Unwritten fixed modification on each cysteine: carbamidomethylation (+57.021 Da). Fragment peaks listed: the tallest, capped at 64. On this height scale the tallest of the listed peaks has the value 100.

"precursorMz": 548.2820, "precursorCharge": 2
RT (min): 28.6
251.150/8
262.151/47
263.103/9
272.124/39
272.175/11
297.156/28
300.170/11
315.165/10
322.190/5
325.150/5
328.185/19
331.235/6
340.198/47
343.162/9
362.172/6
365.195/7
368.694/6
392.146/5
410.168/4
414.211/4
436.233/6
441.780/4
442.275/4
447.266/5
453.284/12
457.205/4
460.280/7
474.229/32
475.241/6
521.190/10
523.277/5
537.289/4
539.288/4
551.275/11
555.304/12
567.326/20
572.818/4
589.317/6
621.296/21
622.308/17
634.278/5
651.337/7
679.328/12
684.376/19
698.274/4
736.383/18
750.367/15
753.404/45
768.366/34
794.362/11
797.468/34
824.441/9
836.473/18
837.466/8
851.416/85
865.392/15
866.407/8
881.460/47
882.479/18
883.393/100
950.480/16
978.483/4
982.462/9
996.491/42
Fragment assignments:
- y2, 262.15
- b3, 328.19
- DFF internal, 410.17
- y4-NH3, 457.21
- y4, 474.23
- y5, 621.30
- y6, 768.37
- y7, 883.39
- y8, 982.46
ID: LVDFFPDSR
ID confidence: 0.90
Precursor error: +8.9 ppm; Protein's organism: Myxococcus xanthus; Measured neutral mass: 1094.549 Da
Likely also present: FVDFEELAK, charge 2, m/z 549.28; its peaks: y3 331.24, b3 362.17, y5 589.32, y6 736.38, y7 851.42, y8 950.48

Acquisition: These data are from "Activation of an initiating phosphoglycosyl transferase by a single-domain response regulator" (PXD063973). The sample was prepared from Myxococcus xanthus DK 1622. The sample: strain: DK1622 background; material: cells. Digestion enzyme: trypsin. Acquired on Orbitrap Exploris 480 with HCD.